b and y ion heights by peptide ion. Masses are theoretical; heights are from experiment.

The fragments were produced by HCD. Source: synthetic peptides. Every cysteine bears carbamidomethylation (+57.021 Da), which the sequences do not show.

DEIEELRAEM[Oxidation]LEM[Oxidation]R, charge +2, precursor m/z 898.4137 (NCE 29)
[175.119]=41.3 y1
[245.077]=36.6 b2
[322.154]=77.4 y2
[358.161]=14.9 b3
[590.794]=54.5 y9++
[616.246]=7.6 b5
[655.316]=26.4 y10++
[711.316]=23.0 y5
[729.330]=6.8 b6
[776.379]=61.1 y12++
[840.359]=6.7 y6
[840.900]=100.0 y13++
[885.431]=21.2 b7
[911.396]=15.3 y7
[1085.511]=37.5 b9
[1474.673]=49.7 b12
[1621.708]=4.8 b13

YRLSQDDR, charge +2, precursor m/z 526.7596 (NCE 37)
[175.119]=54.1 y1
[290.146]=100.0 y2
[320.172]=9.8 b2
[405.173]=2.2 y3
[433.256]=2.4 b3
[445.228]=2.9 y7++
[520.288]=4.4 b4
[533.231]=3.9 y4
[620.263]=16.7 y5
[648.346]=5.5 b5
[733.348]=31.5 y6
[763.373]=69.4 b6
[878.400]=22.0 b7

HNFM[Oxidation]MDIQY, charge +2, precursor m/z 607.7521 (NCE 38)
[182.081]=58.2 y1
[252.109]=68.1 b2
[273.610]=25.7 b4++
[310.140]=6.5 y2
[339.130]=2.4 b5++
[396.644]=4.5 b6++
[399.178]=46.0 b3
[546.213]=81.8 b4
[677.253]=22.8 b5
[792.280]=100.0 b6
[905.364]=9.4 b7

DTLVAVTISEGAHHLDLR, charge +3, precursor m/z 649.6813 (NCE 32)
[175.119]=28.8 y1
[217.082]=40.3 b2
[288.203]=100.0 y2
[330.166]=44.0 b3
[403.230]=17.2 y3
[429.234]=25.9 b4
[500.271]=13.4 b5
[567.786]=22.5 y10++
[624.328]=26.7 y11++
[653.373]=22.7 y5
[674.852]=60.1 y12++
[724.386]=38.5 y13++
[759.905]=79.4 y14++
[790.432]=19.9 y6
[809.439]=55.1 y15++
[865.981]=19.1 y16++
[918.490]=22.6 y8
[1134.565]=33.6 y10

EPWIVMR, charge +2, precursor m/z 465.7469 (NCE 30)
[175.119]=20.8 y1
[227.103]=0.9 b2
[306.159]=39.7 y2
[352.699]=2.3 y5++
[401.226]=10.6 y6++
[405.228]=100.0 y3
[518.312]=59.3 y4
[704.391]=63.0 y5
[801.444]=0.9 y6